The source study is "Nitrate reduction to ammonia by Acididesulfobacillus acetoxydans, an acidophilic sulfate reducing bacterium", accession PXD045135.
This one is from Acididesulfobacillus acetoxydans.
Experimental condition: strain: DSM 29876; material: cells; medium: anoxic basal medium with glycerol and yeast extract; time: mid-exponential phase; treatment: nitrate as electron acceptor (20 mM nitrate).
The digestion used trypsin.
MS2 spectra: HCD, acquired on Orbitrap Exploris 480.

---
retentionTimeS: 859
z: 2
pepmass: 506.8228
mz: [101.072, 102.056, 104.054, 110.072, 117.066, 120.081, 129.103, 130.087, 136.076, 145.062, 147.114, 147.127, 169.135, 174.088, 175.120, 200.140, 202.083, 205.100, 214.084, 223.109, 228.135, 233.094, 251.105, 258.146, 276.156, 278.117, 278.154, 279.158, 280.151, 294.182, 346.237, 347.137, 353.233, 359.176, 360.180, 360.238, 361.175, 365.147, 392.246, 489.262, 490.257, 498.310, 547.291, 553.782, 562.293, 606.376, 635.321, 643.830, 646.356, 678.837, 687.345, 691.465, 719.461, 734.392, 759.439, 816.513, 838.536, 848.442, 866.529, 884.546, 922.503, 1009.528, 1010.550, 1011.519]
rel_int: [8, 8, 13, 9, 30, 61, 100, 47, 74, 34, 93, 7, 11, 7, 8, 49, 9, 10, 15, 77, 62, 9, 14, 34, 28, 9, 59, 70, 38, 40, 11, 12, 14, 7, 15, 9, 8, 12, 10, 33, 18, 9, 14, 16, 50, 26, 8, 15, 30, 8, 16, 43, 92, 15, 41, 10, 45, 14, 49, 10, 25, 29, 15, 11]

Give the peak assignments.
120.08 imm. F; 129.10 y1-H2O; 130.09 y1-NH3; 147.11 y1; 169.14 a2; 294.18 y2; 353.23 b3; 360.24 b7(2+); 498.31 prec-NH3(2+); 606.38 b6; 691.47 a7; 719.46 b7; 816.51 y7; 838.54 a8; 866.53 b8

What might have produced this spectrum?
PVRPVGLFK, 0.98

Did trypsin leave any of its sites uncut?
No, none.